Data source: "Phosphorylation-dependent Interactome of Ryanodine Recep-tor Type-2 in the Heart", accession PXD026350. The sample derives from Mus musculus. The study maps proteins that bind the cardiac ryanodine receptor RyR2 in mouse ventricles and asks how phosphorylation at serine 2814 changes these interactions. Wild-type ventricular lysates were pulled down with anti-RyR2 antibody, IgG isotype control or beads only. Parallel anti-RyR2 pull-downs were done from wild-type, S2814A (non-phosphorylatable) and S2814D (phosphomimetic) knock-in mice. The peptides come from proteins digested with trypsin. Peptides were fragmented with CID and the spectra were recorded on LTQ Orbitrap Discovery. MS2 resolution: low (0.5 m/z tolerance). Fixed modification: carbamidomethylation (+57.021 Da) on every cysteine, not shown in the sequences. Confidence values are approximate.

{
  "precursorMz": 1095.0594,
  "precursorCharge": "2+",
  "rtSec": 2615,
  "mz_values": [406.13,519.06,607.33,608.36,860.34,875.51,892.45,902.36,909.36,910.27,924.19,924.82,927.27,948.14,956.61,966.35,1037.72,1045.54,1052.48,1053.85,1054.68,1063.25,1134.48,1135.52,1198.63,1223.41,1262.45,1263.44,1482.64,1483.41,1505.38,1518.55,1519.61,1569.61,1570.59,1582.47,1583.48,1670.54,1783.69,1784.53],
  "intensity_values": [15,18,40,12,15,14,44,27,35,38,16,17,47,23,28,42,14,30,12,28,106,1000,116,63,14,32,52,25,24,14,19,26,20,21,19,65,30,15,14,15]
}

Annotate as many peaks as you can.
* 607.33 = y5
* 966.35 = y8 +PM[Oxidation]D
* 1134.48 = y10 +PA
* 1262.45 = y11 +K
* 1482.64 = y13 +GY
* 1569.61 = y14 +S
* 892.45 = y16(2+) +LT
* 927.27 = b8
* 1223.41 = b11 +KPA
* 1582.47 = b14 +PM[Oxidation]D
* 909.36 = b8-18
* 910.27 = b8-17
* 608.36 = y5 isotope
* 1263.44 = y11 isotope
* 1570.59 = y14 isotope
* 1583.48 = b14 isotope

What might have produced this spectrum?
NYQLTSGYKPAPM[Oxidation]DLSFIK 0.99

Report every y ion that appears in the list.
y5, y8, y10, y11, y13, y14 and y16.

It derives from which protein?
Ryanodine receptor 2 (Ryr2, E9Q401), residues 969 to 987.